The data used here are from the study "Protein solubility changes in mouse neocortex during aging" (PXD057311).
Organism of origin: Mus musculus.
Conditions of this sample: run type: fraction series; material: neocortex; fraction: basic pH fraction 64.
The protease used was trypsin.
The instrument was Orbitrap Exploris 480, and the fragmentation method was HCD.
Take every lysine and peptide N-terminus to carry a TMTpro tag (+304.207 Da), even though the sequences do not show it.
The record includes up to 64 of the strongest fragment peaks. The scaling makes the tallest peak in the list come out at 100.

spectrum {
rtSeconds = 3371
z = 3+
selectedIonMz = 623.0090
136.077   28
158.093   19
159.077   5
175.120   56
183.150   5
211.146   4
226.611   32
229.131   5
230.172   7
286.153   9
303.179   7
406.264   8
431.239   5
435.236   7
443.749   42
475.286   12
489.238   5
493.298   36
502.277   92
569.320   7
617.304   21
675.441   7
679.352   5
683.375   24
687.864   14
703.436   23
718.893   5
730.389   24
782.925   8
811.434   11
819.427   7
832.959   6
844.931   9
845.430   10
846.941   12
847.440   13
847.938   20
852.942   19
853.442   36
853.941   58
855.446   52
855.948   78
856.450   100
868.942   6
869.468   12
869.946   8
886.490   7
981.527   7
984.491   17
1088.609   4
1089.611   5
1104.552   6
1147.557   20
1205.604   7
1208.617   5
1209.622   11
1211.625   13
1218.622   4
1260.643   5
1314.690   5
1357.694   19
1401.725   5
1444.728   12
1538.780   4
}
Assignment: TSPLYDRLDAQGAR (very strong, 99%)
Chemical formula: C74[13C]7H132N22[15N]2O26
Mass error: +7.0 ppm
Cleavages seen: 11 of 13
From protein: Pyruvate dehydrogenase phosphatase regulatory subunit, mitochondrial (Pdpr, Q7TSQ8)
Position in protein: 458-471
Measured neutral mass: 1866.005 Da
What each peak is:
175.12 → y1 +R
303.18 → y3 +GA
431.24 → y4 +Q
502.28 → y5 +A
617.30 → y6 +D
730.39 → y7 +L
886.49 → y8 +R
443.75 → y8++
687.86 → y12++
406.26 → b1 +T
493.30 → b2 +S
703.44 → b4 +PL
981.53 → b6 +YD
569.32 → b7++ +R
683.38 → b9++ +LD
718.89 → b10++ +A
782.93 → b11++ +Q
811.43 → b12++ +G
158.09 → y1-NH3
229.13 → y2-NH3
286.15 → y3-NH3
869.47 → y8-NH3
435.24 → y8-NH3++
984.49 → y9-NH3
1147.56 → y10-NH3
1260.64 → y11-NH3
1357.69 → y12-NH3
679.35 → y12-NH3++
1444.73 → y13-NH3
475.29 → b2-H2O
675.44 → a4
183.15 → internal-PL-CO
211.15 → internal-PL
489.24 → internal-PLYD
136.08 → imm(Y)